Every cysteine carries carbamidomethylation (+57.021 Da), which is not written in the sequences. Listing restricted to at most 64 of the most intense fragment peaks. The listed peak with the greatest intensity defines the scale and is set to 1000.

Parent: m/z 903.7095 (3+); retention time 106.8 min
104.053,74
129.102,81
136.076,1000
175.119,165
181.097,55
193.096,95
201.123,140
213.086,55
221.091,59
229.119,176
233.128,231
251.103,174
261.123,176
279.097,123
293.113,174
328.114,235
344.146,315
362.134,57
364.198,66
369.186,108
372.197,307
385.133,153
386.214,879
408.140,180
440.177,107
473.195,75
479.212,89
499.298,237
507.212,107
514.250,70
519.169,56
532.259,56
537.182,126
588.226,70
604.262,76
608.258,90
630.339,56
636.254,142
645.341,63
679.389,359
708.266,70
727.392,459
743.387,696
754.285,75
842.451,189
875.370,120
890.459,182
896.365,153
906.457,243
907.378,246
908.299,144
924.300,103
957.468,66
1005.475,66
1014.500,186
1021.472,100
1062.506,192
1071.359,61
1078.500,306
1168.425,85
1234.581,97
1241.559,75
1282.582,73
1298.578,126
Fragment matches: 175.119 -> y1, 386.214 -> y3, 499.298 -> y4, 743.387 -> y6, 372.197 -> y6(2+), 906.457 -> y7, 1021.472 -> y8, 1078.500 -> y9, 1241.559 -> y10, 1298.578 -> y11, 907.378 -> y16(2+), 229.119 -> b2, 344.146 -> b3, 507.212 -> b4, 636.254 -> b5, 896.365 -> b7, 369.186 -> y3-NH3, 679.389 -> y6-CH4SO, 842.451 -> y7-CH4SO, 1014.500 -> y9-CH4SO, 1234.581 -> y11-CH4SO, 201.123 -> a2, 479.212 -> a4, 608.258 -> a5, 193.096 -> int(GY-CO), 213.086 -> int(PD), 221.091 -> int(GY), 233.128 -> int(PY-CO), 251.103 -> int(DY-CO), 261.123 -> int(PY), 279.097 -> int(DY), 293.113 -> int(YE), 328.114 -> int(PDD), 385.133 -> int(PDDG), 408.140 -> int(EDY), 537.182 -> int(EDYE), 588.226 -> int(PYPDD), 104.053 -> imm(M), 136.076 -> imm(Y)
Suggested sequence: VEDYEPYPDDGMGYGDYPM(ox)LPNR
Estimated confidence: 70%
Lower-ranked matches: VEDYEPYPDDGM(ox)GYGDYPMLPNR - 30%
Positional isomers that this scan does not fully resolve.
Observed mass: 2708.107 Da

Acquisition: The analysed material came from Mus musculus. Experimental condition: genotype: wild type; material: heart; extract: integral membrane fraction (carbonate-extracted); time: adult. Digest: trypsin.